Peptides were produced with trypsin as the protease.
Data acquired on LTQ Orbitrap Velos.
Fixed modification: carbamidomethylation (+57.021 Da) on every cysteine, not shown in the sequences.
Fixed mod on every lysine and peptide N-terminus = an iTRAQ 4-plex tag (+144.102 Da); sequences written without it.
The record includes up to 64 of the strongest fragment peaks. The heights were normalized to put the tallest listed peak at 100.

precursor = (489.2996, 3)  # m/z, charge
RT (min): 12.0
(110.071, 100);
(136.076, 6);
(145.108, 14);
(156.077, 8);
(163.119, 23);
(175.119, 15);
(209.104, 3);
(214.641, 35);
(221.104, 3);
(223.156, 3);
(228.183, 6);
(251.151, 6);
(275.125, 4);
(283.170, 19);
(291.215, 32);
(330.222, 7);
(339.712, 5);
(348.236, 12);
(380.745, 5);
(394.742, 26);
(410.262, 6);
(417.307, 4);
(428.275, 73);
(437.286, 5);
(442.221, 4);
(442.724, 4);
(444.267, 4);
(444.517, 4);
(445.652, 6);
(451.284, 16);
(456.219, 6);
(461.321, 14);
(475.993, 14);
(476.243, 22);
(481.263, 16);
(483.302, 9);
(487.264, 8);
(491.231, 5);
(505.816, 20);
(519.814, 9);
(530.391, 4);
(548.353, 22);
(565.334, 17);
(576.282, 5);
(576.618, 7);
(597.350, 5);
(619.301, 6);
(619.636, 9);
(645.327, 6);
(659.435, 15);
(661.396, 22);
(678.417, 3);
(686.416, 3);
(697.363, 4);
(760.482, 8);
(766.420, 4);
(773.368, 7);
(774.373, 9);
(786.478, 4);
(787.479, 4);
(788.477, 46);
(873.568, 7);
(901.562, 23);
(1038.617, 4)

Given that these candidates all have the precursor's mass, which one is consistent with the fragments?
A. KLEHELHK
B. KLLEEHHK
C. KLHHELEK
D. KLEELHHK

Result: D, KLEELHHK. The matched b and y ions number 9 for A, 11 for B, 3 for C and 17 for D.

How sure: confident, 99%
Assignments:
| m/z | ion |
|---|---|
| 291.215 | y1 |
| 428.275 | y2 |
| 214.641 | y2++ |
| 565.334 | y3 |
| 283.170 | y3++ |
| 678.417 | y4 |
| 339.712 | y4++ |
| 417.307 | b1 |
| 530.391 | b2 |
| 659.435 | b3 |
| 330.222 | b3++ |
| 788.477 | b4 |
| 394.742 | b4++ |
| 901.562 | b5 |
| 451.284 | b5++ |
| 1038.617 | b6 |
| 519.814 | b6++ |
| 410.262 | y2-H2O |
| 661.396 | y4-NH3 |
| 760.482 | a4 |
| 873.568 | a5 |
| 483.302 | p-H2O+++ |
| 223.156 | internal LH-CO |
| 251.151 | internal LH |
| 275.125 | internal HH |
| 110.071 | Imm-H |
| 145.108 | tag ion |